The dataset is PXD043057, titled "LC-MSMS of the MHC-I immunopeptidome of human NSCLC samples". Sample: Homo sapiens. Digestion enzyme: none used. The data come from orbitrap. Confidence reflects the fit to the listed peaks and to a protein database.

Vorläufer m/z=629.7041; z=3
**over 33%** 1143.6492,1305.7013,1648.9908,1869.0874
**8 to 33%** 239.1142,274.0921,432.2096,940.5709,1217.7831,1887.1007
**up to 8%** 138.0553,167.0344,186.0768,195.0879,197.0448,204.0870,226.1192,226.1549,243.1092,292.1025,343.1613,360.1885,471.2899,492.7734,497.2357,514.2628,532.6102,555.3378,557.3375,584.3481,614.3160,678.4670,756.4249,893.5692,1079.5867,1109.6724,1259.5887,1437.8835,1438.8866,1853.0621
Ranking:
#1 HTPKKWPKKPKVPQST - 0.90
Modifications: none; Molecular formula: C88H143N25O21; Share of listed intensity explained: 25%; Bond coverage: 4 of 15; From protein: Ribosomal L1 domain-containing protein 1 (RSL1D1, O76021); Species: Homo sapiens
Marked peaks:
y4 432.2096
y7 756.4249
y10 1109.6724
y10^2+ 555.3378
y14 1648.9908
b2 239.1142
b9-H2O^2+ 557.3375
b12-H2O 1437.8835
prec 1887.1007
int(PKKPKV) 678.4670
b12-H2O iso1 1438.8866